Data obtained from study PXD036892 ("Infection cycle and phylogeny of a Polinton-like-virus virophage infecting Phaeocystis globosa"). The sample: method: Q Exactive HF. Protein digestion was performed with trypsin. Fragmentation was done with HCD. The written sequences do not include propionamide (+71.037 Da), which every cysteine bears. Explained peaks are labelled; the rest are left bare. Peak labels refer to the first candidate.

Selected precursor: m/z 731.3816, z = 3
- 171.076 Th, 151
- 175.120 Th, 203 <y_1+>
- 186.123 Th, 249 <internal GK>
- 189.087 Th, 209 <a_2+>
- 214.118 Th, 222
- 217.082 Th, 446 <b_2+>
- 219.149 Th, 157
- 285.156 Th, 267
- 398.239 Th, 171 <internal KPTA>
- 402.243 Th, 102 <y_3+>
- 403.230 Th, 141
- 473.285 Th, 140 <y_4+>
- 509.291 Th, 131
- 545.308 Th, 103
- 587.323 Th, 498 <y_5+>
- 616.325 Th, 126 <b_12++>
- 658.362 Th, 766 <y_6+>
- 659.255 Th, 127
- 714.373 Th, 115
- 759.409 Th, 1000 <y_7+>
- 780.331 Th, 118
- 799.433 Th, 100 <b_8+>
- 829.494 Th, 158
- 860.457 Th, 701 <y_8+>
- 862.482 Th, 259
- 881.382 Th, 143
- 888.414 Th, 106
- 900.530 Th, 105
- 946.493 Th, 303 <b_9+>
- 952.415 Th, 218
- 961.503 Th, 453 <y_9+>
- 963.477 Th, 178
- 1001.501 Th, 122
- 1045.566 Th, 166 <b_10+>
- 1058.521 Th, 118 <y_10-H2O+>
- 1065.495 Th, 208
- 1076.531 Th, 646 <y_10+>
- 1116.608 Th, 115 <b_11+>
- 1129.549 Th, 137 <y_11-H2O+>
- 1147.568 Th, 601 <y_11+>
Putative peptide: TDGKKPTAFVADTTTANAQVR (99%)
Elemental formula: C93H154N28O33; Precursor error: -0.2 ppm; Share of listed intensity explained: 71%; Bonds covered: 13 of 20; Protein: CobN/magnesium chelatase domain-containing protein (PANT1444_LOCUS16358, A0A7S0F2E2); Position in protein: 560-580; Order not shown by the fragments: T1-D2, G3-A8, Q19-V20